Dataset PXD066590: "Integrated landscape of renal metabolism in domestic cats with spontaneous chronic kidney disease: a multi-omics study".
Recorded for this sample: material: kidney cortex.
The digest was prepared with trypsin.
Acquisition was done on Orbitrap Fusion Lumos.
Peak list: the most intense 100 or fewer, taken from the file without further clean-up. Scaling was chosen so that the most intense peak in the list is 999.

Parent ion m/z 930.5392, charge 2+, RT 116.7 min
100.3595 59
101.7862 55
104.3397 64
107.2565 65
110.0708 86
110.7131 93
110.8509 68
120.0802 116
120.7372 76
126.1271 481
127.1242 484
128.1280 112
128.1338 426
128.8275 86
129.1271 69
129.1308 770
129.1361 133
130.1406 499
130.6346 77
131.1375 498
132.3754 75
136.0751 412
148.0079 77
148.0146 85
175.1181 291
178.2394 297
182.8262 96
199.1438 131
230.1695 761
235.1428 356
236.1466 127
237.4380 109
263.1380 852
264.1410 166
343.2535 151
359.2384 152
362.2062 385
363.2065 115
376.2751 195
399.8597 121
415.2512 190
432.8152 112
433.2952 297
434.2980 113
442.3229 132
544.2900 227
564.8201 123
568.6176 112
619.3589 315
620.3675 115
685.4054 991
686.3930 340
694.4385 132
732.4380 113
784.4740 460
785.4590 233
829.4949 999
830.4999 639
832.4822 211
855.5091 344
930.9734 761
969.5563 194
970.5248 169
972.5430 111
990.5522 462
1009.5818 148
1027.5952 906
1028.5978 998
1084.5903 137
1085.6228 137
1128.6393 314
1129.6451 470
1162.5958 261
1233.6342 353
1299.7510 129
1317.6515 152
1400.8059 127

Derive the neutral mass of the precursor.
(m/z − 1.00728) × 2 = 1859.064 Da.

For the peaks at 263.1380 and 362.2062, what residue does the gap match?
The spacing comes out at 99.0682. That corresponds to valine (V), residue mass 99.0684.

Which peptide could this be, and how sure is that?
YVVVTGITPTPLGEGK[+229.1629]
P(correct): 0.99

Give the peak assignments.
reporter ion (126.1271), reporter ion (127.1242), reporter ion (128.1280), reporter ion (128.1338), reporter ion (129.1271), reporter ion (129.1308), reporter ion (129.1361), reporter ion (130.1406), reporter ion (131.1375), imm Y (136.0751), cleaved tag (230.1695), a2+ (235.1428), a2+ iso1 (236.1466), b2+ (263.1380), b2+ iso1 (264.1410), b3+ (362.2062), b3+ iso1 (363.2065), y1+ (376.2751), y2+ (433.2952), y2+ iso1 (434.2980), y9++ (564.8201), y4+ (619.3589), y4+ iso1 (620.3675), y6+ (829.4949), y6+ iso1 (830.4999), y8-H2O+ (1009.5818), y8+ (1027.5952), y8+ iso1 (1028.5978)

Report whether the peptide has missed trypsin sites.
Count: 0.

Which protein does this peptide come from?
C-1-tetrahydrofolate synthase, cytoplasmic (MTHFD1, A0ABI8A560), residues 371 to 386.